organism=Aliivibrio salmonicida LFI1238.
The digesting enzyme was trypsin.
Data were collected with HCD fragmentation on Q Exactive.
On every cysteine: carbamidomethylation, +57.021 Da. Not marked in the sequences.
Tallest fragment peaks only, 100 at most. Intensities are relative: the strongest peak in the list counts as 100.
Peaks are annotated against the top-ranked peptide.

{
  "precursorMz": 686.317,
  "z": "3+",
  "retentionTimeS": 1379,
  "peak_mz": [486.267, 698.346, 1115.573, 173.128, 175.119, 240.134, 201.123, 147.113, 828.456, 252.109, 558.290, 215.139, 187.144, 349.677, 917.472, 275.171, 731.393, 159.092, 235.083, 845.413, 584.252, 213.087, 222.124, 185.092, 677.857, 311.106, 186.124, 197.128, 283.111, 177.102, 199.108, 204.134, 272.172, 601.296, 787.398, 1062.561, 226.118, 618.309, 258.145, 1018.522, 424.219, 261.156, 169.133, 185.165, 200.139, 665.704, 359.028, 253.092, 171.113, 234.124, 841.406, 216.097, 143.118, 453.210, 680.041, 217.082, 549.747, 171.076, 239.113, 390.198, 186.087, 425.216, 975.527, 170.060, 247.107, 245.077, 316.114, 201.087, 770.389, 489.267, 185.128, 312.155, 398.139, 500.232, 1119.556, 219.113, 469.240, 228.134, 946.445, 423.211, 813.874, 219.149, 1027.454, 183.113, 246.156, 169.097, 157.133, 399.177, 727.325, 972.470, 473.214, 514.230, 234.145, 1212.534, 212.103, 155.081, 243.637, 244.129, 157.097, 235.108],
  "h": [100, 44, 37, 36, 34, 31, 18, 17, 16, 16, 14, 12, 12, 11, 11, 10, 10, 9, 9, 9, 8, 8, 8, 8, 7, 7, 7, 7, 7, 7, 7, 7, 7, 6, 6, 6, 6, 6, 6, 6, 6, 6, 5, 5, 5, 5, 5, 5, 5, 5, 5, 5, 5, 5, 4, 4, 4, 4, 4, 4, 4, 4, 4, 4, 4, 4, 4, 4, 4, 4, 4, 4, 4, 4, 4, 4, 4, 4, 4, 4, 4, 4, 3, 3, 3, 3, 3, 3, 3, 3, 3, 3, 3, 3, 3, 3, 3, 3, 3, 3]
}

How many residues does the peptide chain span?
Its length is 18 residues.

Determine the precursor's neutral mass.
The calculation (m/z − 1.00728) × 3 returns 2055.929 Da.

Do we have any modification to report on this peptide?
Modified: yes (deamidation on N3).

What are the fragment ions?
175.119 y1; 486.267 y4; 243.637 y4²⁺; 601.296 y5; 698.346 y6; 349.677 y6²⁺; 845.413 y7; 423.211 y7²⁺; 201.123 b2; 453.210 b4; 584.252 b5; 1027.454 b9; 514.230 b9²⁺; 549.747 b10²⁺; 1212.534 b11; 469.240 y4-NH3; 183.113 b2-H2O; 173.128 a2; 425.216 a4; 312.155 int(DPV); 316.114 int(DEA)

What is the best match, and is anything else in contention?
TVN(deam)HMKDEAANFPDPVDR
Confidence: confident
Lower-ranked matches: nothing close

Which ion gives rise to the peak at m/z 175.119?
At m/z 175.119: y1, corresponding to the last residue (R), charge 1+.

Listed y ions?
y1, y4, y5, y6 and y7.

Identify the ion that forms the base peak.
For m/z 486.267, the assignment is y4: the last 4 residues (PVDR), charge 1+.